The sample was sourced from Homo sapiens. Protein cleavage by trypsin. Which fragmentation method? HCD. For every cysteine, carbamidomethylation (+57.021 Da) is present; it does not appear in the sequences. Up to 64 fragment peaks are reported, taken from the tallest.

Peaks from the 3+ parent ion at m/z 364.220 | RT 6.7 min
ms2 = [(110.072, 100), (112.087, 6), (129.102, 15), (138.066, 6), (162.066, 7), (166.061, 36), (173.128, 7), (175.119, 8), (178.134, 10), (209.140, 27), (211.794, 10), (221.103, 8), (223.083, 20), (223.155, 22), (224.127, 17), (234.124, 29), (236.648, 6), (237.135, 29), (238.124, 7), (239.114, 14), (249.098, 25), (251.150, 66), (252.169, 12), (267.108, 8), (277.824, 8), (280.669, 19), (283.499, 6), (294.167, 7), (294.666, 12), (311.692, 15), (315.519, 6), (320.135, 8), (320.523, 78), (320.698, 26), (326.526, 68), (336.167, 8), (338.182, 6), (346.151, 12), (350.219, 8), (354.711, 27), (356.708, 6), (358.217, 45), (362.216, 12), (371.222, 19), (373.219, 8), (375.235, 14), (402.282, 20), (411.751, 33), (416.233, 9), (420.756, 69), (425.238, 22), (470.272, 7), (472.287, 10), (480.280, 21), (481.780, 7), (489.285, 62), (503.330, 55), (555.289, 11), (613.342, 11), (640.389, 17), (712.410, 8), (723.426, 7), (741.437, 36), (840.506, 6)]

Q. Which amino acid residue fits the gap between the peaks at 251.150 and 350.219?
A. Measured gap 99.069 versus residue mass 99.068: a match to valine (V).

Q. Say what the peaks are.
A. y3 402.282, y4 503.330, y4++ 252.169, y5 640.389, y5++ 320.698, y6 741.437, y6++ 371.222, y7 840.506, y7++ 420.756, y8++ 489.285, y8+++ 326.526, b2 251.150, b3 350.219, b5++ 294.666, y1-H2O 129.102, y5-H2O++ 311.692, y6-H2O 723.426, y6-H2O++ 362.216, y7-H2O++ 411.751, y8-H2O++ 480.280, a2 223.155, prec-H2O+++ 358.217, internal-HV-CO 209.140, internal-TH-H2O 221.103, internal-HV 237.135, internal-TH 239.114, internal-HVT 338.182, imm(H) 110.072, imm(R-NH3) 112.087

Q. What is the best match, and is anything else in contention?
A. LHVTHTVRK (0.99)